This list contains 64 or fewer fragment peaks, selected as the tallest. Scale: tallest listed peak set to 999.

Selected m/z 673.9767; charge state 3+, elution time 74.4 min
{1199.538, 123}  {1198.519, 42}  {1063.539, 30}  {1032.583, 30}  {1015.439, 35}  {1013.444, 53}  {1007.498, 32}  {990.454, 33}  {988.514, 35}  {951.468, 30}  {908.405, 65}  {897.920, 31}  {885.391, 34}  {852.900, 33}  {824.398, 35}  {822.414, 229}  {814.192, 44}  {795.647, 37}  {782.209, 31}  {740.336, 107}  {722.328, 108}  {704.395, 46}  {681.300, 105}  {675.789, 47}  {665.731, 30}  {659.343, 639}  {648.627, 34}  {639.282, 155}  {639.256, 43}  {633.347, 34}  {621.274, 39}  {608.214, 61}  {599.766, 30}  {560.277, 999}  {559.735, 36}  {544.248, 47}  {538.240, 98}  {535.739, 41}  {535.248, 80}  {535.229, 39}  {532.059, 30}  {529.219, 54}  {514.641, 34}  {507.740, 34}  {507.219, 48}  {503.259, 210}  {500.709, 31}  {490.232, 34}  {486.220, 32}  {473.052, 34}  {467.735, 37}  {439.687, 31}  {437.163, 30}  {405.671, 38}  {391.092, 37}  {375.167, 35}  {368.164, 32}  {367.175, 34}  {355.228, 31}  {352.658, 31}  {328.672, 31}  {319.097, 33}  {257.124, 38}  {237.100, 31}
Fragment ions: 503.259 y5, 560.277 y6 +G, 659.343 y7 +V, 822.414 y8 +Y, 1007.498 y10 +GQ, 538.240 b5, 639.282 b6 +T, 740.336 b7 +T, 1013.444 b9 +WS, 507.219 b9^2, 535.739 b10^2 +G, 1198.519 b11 +Q, 599.766 b11^2, 681.300 b12^2 +Y, 990.454 y10-NH3, 621.274 b6-H2O, 722.328 b7-H2O, 908.405 b8-H2O, 367.175 internal-AHSA, 375.167 internal-TWS
Best candidate: (+57.02)-NAHSATTWSGQYVGGAEAR
Reliability: 0.40
Not ruled out: NAH(+57.02)SATTWSGQYVGGAEAR (prob. 0.25); other (prob. 0.35)
Precursor neutral mass: 2018.908 Da

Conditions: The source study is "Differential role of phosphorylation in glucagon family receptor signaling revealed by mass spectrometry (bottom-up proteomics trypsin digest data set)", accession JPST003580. Taxon: Homo sapiens. Sample conditions: strain: FreeStyle 293-F; material: cells; treatment: GIP (1-42); dose: 1 µM; time: 10 min. The sample was digested using trypsin.